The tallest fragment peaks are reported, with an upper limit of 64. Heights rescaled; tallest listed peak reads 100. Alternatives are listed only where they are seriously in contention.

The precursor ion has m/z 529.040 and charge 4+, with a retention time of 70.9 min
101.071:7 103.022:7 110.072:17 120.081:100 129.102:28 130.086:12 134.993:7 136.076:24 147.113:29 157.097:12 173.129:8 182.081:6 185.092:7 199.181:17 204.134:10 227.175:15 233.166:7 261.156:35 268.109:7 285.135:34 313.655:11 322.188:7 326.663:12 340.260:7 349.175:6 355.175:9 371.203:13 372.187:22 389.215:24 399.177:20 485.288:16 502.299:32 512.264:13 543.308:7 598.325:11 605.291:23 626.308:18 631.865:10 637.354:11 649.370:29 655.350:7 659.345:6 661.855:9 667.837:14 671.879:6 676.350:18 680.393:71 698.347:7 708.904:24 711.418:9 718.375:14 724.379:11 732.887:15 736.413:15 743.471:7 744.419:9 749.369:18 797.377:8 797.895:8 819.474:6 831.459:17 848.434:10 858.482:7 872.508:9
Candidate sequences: {"FHNLNAGPSRTVGLFLQGGK": 0.99}
Mods: none | Formula: C95H149N29O26 | Theoretical neutral mass: 2112.1229 Da | Explained intensity: 65% | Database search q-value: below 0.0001 | Protein match: Glycerol-3-phosphate dehydrogenase, mitochondrial (Gpd2, Q64521) | Species: Mus musculus
Identified fragments:
101.071 7 imm. Q
103.022 7 n/a
110.072 17 imm. H
120.081 100 imm. F
129.102 28 y1-H2O+
130.086 12 y1-NH3+
134.993 7 n/a
136.076 24 n/a
147.113 29 y1+
157.097 12 int(VG)
173.129 8 n/a
182.081 6 n/a
185.092 7 int(PS)
199.181 17 n/a
204.134 10 y2+
227.175 15 n/a
233.166 7 n/a
261.156 35 y3+
268.109 7 n/a
285.135 34 b2+
313.655 11 b5++
322.188 7 n/a
326.663 12 n/a
340.260 7 n/a
349.175 6 b6++
355.175 9 n/a
371.203 13 y4-H2O+
372.187 22 y4-NH3+
389.215 24 y4+
399.177 20 b3+
485.288 16 n/a
502.299 32 y5+
512.264 13 b4+
543.308 7 n/a
598.325 11 n/a
605.291 23 n/a
626.308 18 b5+
631.865 10 y12++
637.354 11 n/a
649.370 29 y6+
655.350 7 n/a
659.345 6 n/a
661.855 9 n/a
667.837 14 b13-NH3++
671.879 6 y13-NH3++
676.350 18 b13++
680.393 71 y13++
698.347 7 n/a
708.904 24 y14++
711.418 9 n/a
718.375 14 n/a
724.379 11 b14-NH3++
732.887 15 b14++
736.413 15 n/a
743.471 7 n/a
744.419 9 y15++
749.369 18 n/a
797.377 8 n/a
797.895 8 n/a
819.474 6 y8+
831.459 17 n/a
848.434 10 n/a
858.482 7 n/a
872.508 9 n/a

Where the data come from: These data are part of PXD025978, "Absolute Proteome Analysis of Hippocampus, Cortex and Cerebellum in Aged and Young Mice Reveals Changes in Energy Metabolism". The sample material stems from Mus musculus. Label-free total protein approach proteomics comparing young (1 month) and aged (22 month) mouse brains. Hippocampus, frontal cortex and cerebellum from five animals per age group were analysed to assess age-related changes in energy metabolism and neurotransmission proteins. Recorded for this sample: strain: C57BL/10J; extract: SDS lysate, MED FASP LysC and trypsin digest. For digestion, trypsin was used. Mass spectrometer Q Exactive HF, fragmentation HCD.